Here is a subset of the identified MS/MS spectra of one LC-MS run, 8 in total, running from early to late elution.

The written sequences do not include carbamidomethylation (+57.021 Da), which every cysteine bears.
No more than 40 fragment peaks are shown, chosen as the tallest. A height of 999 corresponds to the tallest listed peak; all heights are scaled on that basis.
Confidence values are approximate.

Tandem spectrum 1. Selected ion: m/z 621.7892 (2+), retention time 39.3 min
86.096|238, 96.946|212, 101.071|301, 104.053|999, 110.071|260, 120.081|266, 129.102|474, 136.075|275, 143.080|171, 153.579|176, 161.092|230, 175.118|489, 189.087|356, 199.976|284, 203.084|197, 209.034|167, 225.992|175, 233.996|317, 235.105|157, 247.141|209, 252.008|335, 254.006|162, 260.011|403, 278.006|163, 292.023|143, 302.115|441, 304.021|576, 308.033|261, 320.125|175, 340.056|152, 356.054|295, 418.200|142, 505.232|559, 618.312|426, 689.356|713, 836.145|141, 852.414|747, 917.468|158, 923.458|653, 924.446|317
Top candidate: TSMAYALSGGER (confidence 0.99)
Theoretical neutral mass: 1241.5710 Da
Matched intensity: 53%
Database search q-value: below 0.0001
Source protein: Putative lipopolysaccharide transport protein B: ATP-binding component of ABC superfamily (lptB, A0A0K2G9P8)
Position in protein: 151-162
Order taken from the database: T1-S2, G9-E11
Identified fragments:
175.118 → y1
418.200 → y4
505.232 → y5
618.312 → y6
689.356 → y7
852.414 → y8
923.458 → y9
189.087 → b2
320.125 → b3
302.115 → b3-18
161.092 → a2
203.084 → internal-MA
235.105 → internal-AY
86.096 → imm L/I
104.053 → imm M
136.075 → imm Y

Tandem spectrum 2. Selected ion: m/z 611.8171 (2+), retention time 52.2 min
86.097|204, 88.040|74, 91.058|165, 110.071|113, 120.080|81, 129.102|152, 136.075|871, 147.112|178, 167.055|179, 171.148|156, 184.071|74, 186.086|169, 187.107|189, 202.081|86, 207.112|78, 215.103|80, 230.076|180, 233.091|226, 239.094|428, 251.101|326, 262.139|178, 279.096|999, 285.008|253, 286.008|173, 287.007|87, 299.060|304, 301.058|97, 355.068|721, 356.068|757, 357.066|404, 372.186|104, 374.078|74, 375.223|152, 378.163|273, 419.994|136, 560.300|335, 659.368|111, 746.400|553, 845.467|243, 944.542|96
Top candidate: YDVVSVGQLDK (confidence 0.99)
Theoretical neutral mass: 1221.6241 Da
Matched intensity: 53%
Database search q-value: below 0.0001
Source protein: YokE-like PH domain-containing protein (NITMOv2_0928, A0A0K2G9U2)
Position in protein: 91-101
Order taken from the database: Y1-D2, G7-Q8
Identified fragments:
147.112 → y1
262.139 → y2
375.223 → y3
560.300 → y5
659.368 → y6
746.400 → y7
845.467 → y8
944.542 → y9
279.096 → b2
378.163 → b3
129.102 → y1-18
251.101 → a2
186.086 → internal-GQ
187.107 → internal-VS
215.103 → internal-DV
372.186 → internal-SVGQ
86.097 → imm L/I
88.040 → imm D
136.075 → imm Y

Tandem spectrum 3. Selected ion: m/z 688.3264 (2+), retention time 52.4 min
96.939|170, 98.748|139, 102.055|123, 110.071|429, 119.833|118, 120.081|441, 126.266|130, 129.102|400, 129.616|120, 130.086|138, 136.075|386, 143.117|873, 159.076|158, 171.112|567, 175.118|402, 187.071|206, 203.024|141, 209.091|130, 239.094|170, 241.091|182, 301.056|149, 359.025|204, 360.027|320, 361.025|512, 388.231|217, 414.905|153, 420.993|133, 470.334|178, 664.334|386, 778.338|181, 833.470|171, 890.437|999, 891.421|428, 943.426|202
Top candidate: GIADEPEFEVNR (confidence 0.90)
Theoretical neutral mass: 1374.6416 Da
Matched intensity: 45%
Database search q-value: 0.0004
Source protein: Uncharacterized protein (NITMOv2_2517, A0A0K2GDA5)
Position in protein: 329-340
Order taken from the database: G1-I2, A3-E5, P6-E7, F8-E9, V10-N11
Identified fragments:
175.118 → y1
388.231 → y3
664.334 → y5
890.437 → y7
171.112 → b2
143.117 → a2
159.076 → internal-AD-28
187.071 → internal-AD
102.055 → imm E
120.081 → imm F

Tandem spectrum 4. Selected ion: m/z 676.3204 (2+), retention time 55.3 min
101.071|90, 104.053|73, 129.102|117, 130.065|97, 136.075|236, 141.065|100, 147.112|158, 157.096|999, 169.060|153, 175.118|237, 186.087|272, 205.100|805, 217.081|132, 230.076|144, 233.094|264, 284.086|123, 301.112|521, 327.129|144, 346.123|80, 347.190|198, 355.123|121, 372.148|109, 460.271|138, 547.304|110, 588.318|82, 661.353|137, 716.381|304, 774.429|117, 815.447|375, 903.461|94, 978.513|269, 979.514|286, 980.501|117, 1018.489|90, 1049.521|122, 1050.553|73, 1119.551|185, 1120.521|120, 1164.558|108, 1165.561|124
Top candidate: TMTDELNSIAEK (confidence 0.99)
Theoretical neutral mass: 1350.6337 Da
Matched intensity: 32%
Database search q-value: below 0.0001
Source protein: C-methyltransferase (NITMOv2_3502, A0A0K2GGB2)
Position in protein: 87-98
Order taken from the database: T1-M2, A10-E11
Identified fragments:
147.112 → y1
347.190 → y3
460.271 → y4
547.304 → y5
661.353 → y6
774.429 → y7
903.461 → y8
1018.489 → y9
1119.551 → y10
233.094 → b2
129.102 → y1-18
205.100 → a2
346.123 → internal-TDE
104.053 → imm M
Probable second peptide in the scan: ANDAYVQQWVR (2+, m/z 675.33): y1 175.118, b2 186.087, b3 301.112, b4 372.148, y4 588.318, y5 716.381, y6 815.447, y7 978.513

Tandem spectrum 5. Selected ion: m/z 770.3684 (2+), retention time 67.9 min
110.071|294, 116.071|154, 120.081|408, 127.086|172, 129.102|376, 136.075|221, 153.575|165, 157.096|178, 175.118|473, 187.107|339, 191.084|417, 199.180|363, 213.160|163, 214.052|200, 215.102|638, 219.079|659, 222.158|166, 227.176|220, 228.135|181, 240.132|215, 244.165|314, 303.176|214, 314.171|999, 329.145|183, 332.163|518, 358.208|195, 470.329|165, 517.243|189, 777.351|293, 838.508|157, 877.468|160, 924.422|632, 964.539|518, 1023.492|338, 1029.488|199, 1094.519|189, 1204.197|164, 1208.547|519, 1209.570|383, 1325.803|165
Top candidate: M[+15.9949]AINAVFSSWNGAR (confidence 0.99)
Theoretical neutral mass: 1538.7300 Da
Matched intensity: 35%
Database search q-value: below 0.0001
Source protein: Pyruvate, phosphate dikinase (ppdK, A0A0K2GF53)
Position in protein: 210-223
Order taken from the database: M1-A2, S8-N11, G12-A13
Identified fragments:
175.118 → y1
303.176 → y3
777.351 → y7
924.422 → y8
1023.492 → y9
1094.519 → y10
219.079 → b2
332.163 → b3
517.243 → b5
191.084 → a2
120.081 → imm F

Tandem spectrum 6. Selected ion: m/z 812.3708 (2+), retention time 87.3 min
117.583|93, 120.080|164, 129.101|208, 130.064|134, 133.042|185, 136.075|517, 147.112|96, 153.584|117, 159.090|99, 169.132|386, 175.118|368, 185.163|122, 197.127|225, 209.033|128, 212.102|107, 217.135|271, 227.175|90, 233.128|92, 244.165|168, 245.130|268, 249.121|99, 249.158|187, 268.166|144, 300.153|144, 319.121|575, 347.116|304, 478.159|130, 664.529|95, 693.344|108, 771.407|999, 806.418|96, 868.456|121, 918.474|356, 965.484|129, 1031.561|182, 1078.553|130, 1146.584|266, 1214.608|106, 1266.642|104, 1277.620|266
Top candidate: CWMDLFPASNAGVR (confidence 0.90)
Theoretical neutral mass: 1622.7334 Da
Matched intensity: 46%
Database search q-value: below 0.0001
Source protein: Uncharacterized protein (NITMOv2_0729, A0A0K2G8A3)
Position in protein: 67-80
Order taken from the database: C1-W2, P7-V13
Identified fragments:
175.118 → y1
771.407 → y8
918.474 → y9
1031.561 → y10
1146.584 → y11
1277.620 → y12
347.116 → b2
478.159 → b3
133.042 → a1
319.121 → a2
120.080 → imm F
159.090 → imm W

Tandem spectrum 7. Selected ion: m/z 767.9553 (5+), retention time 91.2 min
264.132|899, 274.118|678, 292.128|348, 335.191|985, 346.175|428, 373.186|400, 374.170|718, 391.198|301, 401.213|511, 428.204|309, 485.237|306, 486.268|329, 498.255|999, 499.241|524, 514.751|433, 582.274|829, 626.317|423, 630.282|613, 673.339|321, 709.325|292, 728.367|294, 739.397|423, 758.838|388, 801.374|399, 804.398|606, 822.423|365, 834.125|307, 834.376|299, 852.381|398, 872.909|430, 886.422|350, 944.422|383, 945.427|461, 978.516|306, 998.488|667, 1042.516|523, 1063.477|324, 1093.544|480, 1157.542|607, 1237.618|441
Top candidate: QYVIFGNHSLFGHFDWANTGYSHDGVM[+15.9949]LQYSTK (confidence 0.90)
Theoretical neutral mass: 3834.7525 Da
Matched intensity: 61%
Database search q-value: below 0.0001
Source protein: Alginate export domain-containing protein (NITMOv2_4425, A0A0K2GIM6)
Position in protein: 220-252
Order taken from the database: Q1-Y2, I4-N7, H8-W16, A17-T19, G20-H23, G25-V26, S31-K33
Identified fragments:
335.191 → y3
498.255 → y4
626.317 → y5
739.397 → y6
886.422 → y7
1042.516 → y9
1157.542 → y10
801.374 → y14^2+
944.422 → y17^2+
292.128 → b2
391.198 → b3
822.423 → b7
978.516 → y9-64
1093.544 → y10-64
274.118 → b2-18
373.186 → b3-18
374.170 → b3-17
486.268 → b4-18
804.398 → b7-18
514.751 → b9-18^2+
673.339 → b12-18^2+
872.909 → b15-18^2+
264.132 → a2

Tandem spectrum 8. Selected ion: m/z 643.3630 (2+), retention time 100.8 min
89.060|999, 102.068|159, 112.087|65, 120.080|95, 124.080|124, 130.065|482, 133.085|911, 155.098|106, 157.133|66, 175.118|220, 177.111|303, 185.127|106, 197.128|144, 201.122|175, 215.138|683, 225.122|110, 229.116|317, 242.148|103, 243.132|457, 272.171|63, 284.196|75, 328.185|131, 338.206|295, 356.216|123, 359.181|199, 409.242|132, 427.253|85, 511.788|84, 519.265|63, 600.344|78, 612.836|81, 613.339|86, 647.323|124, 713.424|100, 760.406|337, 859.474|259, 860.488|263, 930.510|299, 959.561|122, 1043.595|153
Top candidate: EILAAAVAVWSR (confidence 0.90)
Theoretical neutral mass: 1284.7190 Da
Matched intensity: 34%
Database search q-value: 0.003
Source protein: Shikimate kinase (NITMOv2_3438, A0A0K2GFU0)
Position in protein: 65-76
Order taken from the database: E1-I2, A5-S11
Identified fragments:
175.118 → y1
859.474 → y8
930.510 → y9
1043.595 → y10
243.132 → b2
356.216 → b3
427.253 → b4
225.122 → b2-18
338.206 → b3-18
409.242 → b4-18
215.138 → a2
242.148 → internal-AAV
112.087 → imm R-17
Probable second peptide in the scan: DLVVFLTNLPR (2+, m/z 643.87): b2 229.116, y2 272.171, b3 328.185, y5 600.344, y6 713.424, y8 959.561

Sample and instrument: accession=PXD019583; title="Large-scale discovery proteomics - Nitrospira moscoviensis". Organism(s): Nitrospira moscoviensis. Soluble proteins: bead/sonication lysis, TCA precipitation, urea, DTT/IAM, trypsin, high pH RP fractionation (8 fractions). Membranes: French press, ultracentrifugation, DDM solubilisation, LysC/trypsin/chymotrypsin digests, Oasis HLB. Nano-LC DDA on Q Exactive Plus, duplicate injections. The digesting enzyme was trypsin.